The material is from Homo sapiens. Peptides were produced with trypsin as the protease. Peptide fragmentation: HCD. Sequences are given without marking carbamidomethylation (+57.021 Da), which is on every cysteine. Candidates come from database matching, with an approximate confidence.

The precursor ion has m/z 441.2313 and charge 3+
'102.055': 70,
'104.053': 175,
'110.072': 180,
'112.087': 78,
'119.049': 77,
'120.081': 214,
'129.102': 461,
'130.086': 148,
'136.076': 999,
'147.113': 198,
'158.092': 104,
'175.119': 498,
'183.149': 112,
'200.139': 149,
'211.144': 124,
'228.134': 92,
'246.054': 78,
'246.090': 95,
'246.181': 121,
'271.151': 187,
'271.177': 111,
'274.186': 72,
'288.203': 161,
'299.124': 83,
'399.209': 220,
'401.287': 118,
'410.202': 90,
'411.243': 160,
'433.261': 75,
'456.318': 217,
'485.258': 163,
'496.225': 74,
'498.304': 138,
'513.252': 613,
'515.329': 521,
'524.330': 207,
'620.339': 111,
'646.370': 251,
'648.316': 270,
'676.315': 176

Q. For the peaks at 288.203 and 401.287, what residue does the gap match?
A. A residue mass of 113.084, that of leucine or isoleucine (L/I), matches the observed gap of 113.084.

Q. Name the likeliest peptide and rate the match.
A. RNQNYMNILR (prob. 99%)

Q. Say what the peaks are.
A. 175.119 (y1), 288.203 (y2), 401.287 (y3), 515.329 (y4), 646.370 (y5), 271.151 (b2), 399.209 (b3), 513.252 (b4), 676.315 (b5), 158.092 (y1-NH3), 271.177 (y2-NH3), 498.304 (y4-NH3), 496.225 (b4-NH3), 485.258 (a4), 648.316 (a5), 200.139 (NI-CO internal), 228.134 (NI internal), 246.090 (MN internal), 104.053 (M immonium), 112.087 (R-NH3 immonium), 136.076 (Y immonium)

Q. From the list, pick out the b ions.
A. b2, b3, b4 and b5.